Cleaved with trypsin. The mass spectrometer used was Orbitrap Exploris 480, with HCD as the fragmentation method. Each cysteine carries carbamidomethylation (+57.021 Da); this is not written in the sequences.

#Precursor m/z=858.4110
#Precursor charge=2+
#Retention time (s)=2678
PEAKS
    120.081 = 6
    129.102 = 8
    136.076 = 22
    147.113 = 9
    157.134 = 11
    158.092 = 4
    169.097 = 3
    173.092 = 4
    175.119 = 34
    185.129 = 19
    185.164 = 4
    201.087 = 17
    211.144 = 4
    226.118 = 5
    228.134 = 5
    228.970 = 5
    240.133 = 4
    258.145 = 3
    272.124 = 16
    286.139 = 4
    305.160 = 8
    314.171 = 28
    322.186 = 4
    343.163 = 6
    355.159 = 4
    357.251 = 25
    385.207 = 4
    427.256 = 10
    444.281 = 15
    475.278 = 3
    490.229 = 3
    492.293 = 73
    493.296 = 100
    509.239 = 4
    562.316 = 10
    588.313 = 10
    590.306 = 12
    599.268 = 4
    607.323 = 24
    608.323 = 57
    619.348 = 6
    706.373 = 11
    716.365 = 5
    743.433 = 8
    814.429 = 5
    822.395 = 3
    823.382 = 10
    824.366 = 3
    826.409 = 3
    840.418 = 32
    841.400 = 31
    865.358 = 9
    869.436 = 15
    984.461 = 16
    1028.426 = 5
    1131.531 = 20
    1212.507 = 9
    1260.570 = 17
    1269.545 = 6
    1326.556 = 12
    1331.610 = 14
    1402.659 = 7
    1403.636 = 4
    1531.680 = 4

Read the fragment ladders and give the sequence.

The precursor at m/z 858.4110, charge 2+, has a neutral mass of 1714.807 Da.

y series, C-terminal end first, starting from the mass of water plus a proton (19.018):
y1 147.113: +128.095 = K
y 475.278: +328.165 = a gap, not read here
y 562.316: +87.038 = S
y 619.348: +57.032 = G
y 706.373: +87.025 = S
y 869.436: +163.063 = Y
y 984.461: +115.025 = D
y 1131.531: +147.070 = F
y 1260.570: +129.039 = E
y 1331.610: +71.040 = A
y 1402.659: +71.049 = A
Whole peptide (MH+) minus the last y ion: 313.16 = a gap, not read here

b series, read from the N-terminus, starting from a proton (1.007):
b2 185.129: +184.122 = a gap that could be A + L/I
b3 314.171: +129.042 = E
b4 385.207: +71.036 = A

Sequence with mass gaps: [184.122]EAAEFDYSGS[328.165]K.

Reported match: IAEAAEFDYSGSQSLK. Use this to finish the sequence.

- IA: calculated 184.121, observed 184.122
- QSL: calculated 328.175, observed 328.165
Calculated mass 1714.805 Da; observed 1714.807 Da.

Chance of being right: 99%
Peak assignments:
y(1)	147.113
y(4)	475.278
y(5)	562.316
y(6)	619.348
y(7)	706.373
y(8)	869.436
y(9)	984.461
y(10)	1131.531
y(11)	1260.570
y(12)	1331.610
y(13)	1402.659
y(14)	1531.680
b(2)	185.129
b(3)	314.171
b(4)	385.207
y(1)-H2O	129.102
a(2)	157.134
int AEA	272.124
int AEAA	343.163
imm(F)	120.081
imm(Y)	136.076